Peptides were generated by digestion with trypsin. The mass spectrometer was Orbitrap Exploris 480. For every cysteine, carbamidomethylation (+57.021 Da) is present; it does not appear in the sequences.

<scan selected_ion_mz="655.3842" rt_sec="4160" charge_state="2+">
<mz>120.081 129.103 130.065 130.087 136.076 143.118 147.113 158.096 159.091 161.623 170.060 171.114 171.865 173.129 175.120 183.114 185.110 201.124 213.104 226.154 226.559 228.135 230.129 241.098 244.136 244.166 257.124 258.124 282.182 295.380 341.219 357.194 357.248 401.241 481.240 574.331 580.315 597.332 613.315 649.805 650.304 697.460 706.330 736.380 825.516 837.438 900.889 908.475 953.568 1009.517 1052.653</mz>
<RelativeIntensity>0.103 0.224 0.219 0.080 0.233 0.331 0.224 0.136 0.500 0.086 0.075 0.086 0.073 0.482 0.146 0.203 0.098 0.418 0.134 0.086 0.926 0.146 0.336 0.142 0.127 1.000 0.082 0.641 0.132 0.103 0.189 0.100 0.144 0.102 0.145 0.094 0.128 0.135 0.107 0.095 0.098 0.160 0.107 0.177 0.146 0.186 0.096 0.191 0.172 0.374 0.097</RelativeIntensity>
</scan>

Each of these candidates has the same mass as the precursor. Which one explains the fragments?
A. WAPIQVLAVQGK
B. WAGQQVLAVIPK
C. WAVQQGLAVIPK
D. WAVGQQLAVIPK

Answer: C

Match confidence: 99%
Fragment assignments:
  129.103 y(1)-H2O
  130.087 y(1)-NH3
  147.113 y(1)
  159.091 imm. W
  226.154 y(2)-H2O
  230.129 a(2)
  244.166 y(2)
  258.124 b(2)
  341.219 internal-GLAV
  357.194 b(3)
  357.248 y(3)
  613.315 b(5)
  697.460 y(7)
  825.516 y(8)
  837.438 b(8)-NH3
  953.568 y(9)
  1052.653 y(10)